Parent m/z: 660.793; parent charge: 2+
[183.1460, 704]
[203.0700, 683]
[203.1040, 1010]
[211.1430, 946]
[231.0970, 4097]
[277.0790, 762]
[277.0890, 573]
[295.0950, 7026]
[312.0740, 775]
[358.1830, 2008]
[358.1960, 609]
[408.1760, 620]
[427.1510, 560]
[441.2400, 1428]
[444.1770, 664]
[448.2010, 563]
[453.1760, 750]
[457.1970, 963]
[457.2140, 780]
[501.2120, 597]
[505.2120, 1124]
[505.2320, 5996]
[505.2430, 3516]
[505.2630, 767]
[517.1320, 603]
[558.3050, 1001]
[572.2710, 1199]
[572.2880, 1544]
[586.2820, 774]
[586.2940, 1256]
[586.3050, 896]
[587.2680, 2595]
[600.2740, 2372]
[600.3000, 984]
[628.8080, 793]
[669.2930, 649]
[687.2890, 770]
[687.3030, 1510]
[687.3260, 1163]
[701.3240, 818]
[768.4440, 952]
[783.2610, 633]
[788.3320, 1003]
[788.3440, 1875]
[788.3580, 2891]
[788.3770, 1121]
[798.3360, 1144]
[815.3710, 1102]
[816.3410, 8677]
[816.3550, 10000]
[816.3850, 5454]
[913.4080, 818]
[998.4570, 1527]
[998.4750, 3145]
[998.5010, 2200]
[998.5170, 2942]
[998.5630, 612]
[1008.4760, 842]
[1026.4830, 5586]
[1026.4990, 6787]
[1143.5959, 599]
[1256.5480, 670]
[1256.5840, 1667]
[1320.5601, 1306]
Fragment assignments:
- a2, 203.07
- y2-CH4SO, 231.10
- y2-H2O, 277.09
- y2, 295.10
- y3, 408.18
- b4-NH3, 427.15
- b4, 444.18
- b9-H2O++, 448.20
- b9++, 457.20
- b5, 501.21
- y4, 505.23
- b11++, 587.27
- b6, 600.27
- b7-H2O, 669.29
- b7, 687.30
- b8-H2O, 798.34
- b8, 816.36
- b9, 913.41
- b10-H2O, 1008.48
- b10, 1026.48
ID: DDGRGVSEPLM(+15.99)E
Conf.: 0.99
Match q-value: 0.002 | Protein match: Lysosomal alpha-mannosidase (MAN2B1, O00754) | Protein positions: 820-831 | Neutral mass: 1319.571 Da | Order taken from the database: D1-R4

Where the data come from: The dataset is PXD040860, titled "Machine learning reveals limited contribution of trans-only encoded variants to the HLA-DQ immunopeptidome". Origin (species): Homo sapiens. Experimental condition: run type: fraction series; strain: IHW09090; material: HLA-homozygous B lymphoblastoid cells; medium: RPMI with 15% fetal bovine serum and sodium pyruvate; extract: HLA-DQ-bound peptides (SPVL3 antibody affinity eluate); fraction: RP-HPLC fraction 16. There was no protease digestion in this experiment. MS used: TripleTOF 5600.